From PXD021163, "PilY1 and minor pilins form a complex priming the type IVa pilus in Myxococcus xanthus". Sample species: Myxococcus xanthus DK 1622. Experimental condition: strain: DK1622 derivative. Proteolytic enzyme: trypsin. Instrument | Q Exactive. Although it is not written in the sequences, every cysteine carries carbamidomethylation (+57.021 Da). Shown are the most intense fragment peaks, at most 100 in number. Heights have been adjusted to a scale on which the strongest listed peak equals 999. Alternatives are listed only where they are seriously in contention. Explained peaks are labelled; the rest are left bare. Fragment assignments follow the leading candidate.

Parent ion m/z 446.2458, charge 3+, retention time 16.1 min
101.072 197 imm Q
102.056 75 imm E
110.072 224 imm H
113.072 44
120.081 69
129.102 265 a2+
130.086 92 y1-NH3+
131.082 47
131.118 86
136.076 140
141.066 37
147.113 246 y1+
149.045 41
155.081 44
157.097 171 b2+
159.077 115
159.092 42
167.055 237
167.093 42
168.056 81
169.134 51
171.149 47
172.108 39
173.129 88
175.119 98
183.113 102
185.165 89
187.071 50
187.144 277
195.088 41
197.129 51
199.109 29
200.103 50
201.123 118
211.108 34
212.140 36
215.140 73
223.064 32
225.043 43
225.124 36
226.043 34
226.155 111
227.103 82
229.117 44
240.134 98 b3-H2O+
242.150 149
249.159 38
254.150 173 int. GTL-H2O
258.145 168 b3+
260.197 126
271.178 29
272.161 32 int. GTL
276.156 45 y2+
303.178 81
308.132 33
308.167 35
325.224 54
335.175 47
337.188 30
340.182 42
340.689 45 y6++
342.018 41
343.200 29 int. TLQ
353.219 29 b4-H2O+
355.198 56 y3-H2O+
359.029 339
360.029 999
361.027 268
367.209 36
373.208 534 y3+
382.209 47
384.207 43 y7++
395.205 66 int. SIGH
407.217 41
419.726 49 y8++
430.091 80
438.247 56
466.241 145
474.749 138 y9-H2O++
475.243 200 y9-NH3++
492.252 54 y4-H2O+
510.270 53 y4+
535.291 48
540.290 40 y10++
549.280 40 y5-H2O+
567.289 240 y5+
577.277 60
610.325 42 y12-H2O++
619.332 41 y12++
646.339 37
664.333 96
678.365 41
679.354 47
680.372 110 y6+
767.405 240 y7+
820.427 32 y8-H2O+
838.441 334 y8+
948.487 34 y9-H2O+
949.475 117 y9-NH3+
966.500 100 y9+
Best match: VGTLQASIGHPEK, probability 0.99
Mods: none; Theoretical neutral mass: 1335.7147 Da; Precursor mass error: +0.7 ppm; Bond coverage: 12 of 12; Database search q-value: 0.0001; Taxon: Myxococcus xanthus; Neutral mass: 1335.716 Da; Order not shown by the fragments: none